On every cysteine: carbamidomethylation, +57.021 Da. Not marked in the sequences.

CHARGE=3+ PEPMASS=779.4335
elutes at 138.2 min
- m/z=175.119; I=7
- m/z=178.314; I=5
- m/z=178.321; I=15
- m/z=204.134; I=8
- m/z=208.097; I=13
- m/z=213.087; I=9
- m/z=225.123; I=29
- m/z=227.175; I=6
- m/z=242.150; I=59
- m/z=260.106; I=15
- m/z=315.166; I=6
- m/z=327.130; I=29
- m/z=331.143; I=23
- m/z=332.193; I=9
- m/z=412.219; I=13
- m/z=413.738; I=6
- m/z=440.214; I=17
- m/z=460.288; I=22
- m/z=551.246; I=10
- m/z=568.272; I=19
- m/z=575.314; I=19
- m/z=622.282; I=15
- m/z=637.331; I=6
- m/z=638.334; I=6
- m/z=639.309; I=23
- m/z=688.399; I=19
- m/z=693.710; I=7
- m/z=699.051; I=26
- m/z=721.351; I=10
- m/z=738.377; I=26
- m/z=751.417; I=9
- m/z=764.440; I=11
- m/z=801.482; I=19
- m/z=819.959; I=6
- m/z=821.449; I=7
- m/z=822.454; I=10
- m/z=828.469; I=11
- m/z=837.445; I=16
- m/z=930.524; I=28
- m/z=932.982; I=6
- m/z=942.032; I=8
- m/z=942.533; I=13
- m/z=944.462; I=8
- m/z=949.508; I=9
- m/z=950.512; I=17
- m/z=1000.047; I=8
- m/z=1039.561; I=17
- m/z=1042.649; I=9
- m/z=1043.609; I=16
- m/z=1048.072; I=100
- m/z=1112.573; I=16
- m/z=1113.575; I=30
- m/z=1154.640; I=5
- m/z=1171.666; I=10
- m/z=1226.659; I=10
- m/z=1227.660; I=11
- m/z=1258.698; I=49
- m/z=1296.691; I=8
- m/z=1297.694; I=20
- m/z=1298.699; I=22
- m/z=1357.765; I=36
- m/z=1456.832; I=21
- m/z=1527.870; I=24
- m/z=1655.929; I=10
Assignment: LQPDNLQAVVSQIELLDKQGK (prob. 0.99)
Modifications: none
Molecular formula: C102H174N28O34
Precursor error: +1.7 ppm
Intensity explained: 65%
Cleavages seen: 17 of 20
Measured neutral mass: 2335.279 Da
Residues whose order the peaks leave open: L1-Q2, P3-D4, G20-K21
Peak annotations: 204.13 is y2, 332.19 is y3, 460.29 is y4, 575.31 is y5, 688.40 is y6, 801.48 is y7, 930.52 is y8, 1043.61 is y9, 1171.67 is y10, 1258.70 is y11, 1357.77 is y12, 1456.83 is y13, 1527.87 is y14, 764.44 is y14 2+, 1655.93 is y15, 828.47 is y15 2+, 942.03 is y17 2+, 1048.07 is y19 2+, 699.05 is y19 3+, 242.15 is b2, 568.27 is b5, 315.17 is y3-NH3, 1154.64 is y10-NH3, 819.96 is y15-NH3 2+, 1039.56 is y19-NH3 2+, 225.12 is b2-NH3, 551.25 is b5-NH3, 213.09 is int PD, 227.18 is int LL, 327.13 is int PDN, 440.21 is int PDNL, 639.31 is int PDNLQA, 942.53 is y17 2+ isotope
Further peaks fit a co-eluting peptide: MQALYQALSFIDR [z=2] - 175.12 is y1, 260.11 is b2, 331.14 is b3, 637.33 is y5, 821.45 is y7, 949.51 is y8, 1112.57 is y9, 1296.69 is y11

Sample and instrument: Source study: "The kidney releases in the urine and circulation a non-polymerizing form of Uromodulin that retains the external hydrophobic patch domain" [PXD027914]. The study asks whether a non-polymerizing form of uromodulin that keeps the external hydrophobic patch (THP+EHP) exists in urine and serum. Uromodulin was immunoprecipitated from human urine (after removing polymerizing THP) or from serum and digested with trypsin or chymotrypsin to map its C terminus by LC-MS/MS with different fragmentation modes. The proteins had been digested by trypsin. Fragmented by HCD.